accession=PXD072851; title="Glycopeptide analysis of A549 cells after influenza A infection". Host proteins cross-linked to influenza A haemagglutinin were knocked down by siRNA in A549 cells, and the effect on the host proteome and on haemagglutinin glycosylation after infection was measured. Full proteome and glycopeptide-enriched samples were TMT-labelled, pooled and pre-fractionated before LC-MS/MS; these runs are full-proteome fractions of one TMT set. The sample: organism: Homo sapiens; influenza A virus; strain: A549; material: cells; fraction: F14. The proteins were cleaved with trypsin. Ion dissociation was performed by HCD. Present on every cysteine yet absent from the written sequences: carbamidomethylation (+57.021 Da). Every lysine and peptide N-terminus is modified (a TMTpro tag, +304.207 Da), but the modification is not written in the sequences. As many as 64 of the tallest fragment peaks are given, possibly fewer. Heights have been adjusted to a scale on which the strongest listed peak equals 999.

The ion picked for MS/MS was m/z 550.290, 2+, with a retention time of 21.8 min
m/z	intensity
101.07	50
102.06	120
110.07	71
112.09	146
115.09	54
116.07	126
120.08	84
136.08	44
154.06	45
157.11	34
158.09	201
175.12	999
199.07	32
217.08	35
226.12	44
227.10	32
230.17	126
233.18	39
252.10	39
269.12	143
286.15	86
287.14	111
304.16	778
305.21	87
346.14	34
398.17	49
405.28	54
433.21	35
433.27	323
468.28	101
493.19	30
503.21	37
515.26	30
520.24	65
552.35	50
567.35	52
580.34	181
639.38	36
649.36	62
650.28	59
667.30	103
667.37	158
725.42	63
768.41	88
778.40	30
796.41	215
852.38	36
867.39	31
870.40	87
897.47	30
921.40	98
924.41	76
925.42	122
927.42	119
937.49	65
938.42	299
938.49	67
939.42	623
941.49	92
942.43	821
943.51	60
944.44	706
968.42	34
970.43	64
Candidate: AGFSEER
Certainty: medium, 65%
Close rivals: AGFESER (very low, 5%)
The peaks leave doubt about the order of one residue pair.
Measured neutral mass: 1098.565 Da
Annotation (first sequence):
y1 175.12
y2 304.16
y3 433.21
y4 520.24
y5 667.30
b2 433.27
b3 580.34
b4 667.37
b5 796.41
y1-H2O 157.11
y1-NH3 158.09
y2-H2O 286.15
y2-NH3 287.14
y4-NH3 503.21
y5-NH3 650.28
b4-H2O 649.36
b5-H2O 778.40
a2 405.28
a3 552.35
a4 639.38
int(SE-H2O) 199.07
int(SE) 217.08
int(FSEE) 493.19
imm(E) 102.06
imm(R-NH3) 112.09
imm(F) 120.08
whole tag 305.21